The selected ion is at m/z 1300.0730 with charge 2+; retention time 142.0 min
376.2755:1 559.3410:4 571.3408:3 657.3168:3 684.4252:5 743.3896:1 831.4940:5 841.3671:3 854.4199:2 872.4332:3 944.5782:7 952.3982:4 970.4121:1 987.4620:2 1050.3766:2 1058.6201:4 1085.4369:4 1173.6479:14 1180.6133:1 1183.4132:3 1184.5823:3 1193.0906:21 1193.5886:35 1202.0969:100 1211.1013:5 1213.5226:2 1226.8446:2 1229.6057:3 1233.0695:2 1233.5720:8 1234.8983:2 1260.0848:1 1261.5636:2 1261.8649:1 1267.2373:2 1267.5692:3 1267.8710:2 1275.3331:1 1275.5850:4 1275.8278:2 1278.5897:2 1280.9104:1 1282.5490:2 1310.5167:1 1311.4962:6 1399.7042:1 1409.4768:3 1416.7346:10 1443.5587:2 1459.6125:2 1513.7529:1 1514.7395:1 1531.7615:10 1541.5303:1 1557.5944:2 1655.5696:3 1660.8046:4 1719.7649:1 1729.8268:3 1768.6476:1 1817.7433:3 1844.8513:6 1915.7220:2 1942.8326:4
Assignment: [TMT6plex]-NLNIFINDQDDES[Phospho]DNS[Phospho]K[TMT6plex]
Confidence: 0.99
Formula: C97[13C]8H167N25[15N]2O45P2
Precursor mass error: +0.8 ppm
Share of listed intensity explained: 33%
Bonds covered: 11 of 16
Measured neutral mass: 2598.131 Da
Peak identities:
| m/z | ion |
|---|---|
| 376.2755 | y1 |
| 559.3410 | y3-H3PO4 |
| 571.3408 | b3 |
| 657.3168 | y3 |
| 684.4252 | b4 |
| 831.4940 | b5 |
| 841.3671 | y5-H3PO4 |
| 944.5782 | b6 |
| 970.4121 | y6-H3PO4 |
| 1050.3766 | y6-H2O |
| 1058.6201 | b7 |
| 1085.4369 | y7-H3PO4 |
| 1173.6479 | b8 |
| 1183.4132 | y7 |
| 1399.7042 | b10-NH3 |
| 1409.4768 | y9-NH3 |
| 1416.7346 | b10 |
| 1443.5587 | y10-H3PO4 |
| 1513.7529 | b11-H2O |
| 1514.7395 | b11-NH3 |
| 1531.7615 | b11 |
| 1541.5303 | y10 |
| 1557.5944 | y11-H3PO4 |
| 1655.5696 | y11 |
| 1660.8046 | b12 |
| 1729.8268 | b13-H3PO4 |
| 1768.6476 | y12 |
| 1817.7433 | y13-H3PO4 |
| 1844.8513 | b14-H3PO4 |
| 1915.7220 | y13 |
| 1942.8326 | b14 |

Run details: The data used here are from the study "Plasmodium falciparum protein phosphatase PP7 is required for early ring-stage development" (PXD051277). Sample organism: Plasmodium falciparum 3D7. Recorded for this sample: strain: 3D7 DiCre PP7-HA:loxP; material: schizonts (saponin-lysed parasite pellet); medium: RPMI 1640 with Albumax II in human erythrocytes; extract: SMOAC phosphopeptide enrichment, basic reversed-phase fractionation; tmt channels: vehicle (DMSO) vs rapamycin-induced PP7 disruption, 5 each; fraction: fraction 4. Digestion: trypsin. Recorded with CID fragmentation (instrument: Orbitrap Eclipse).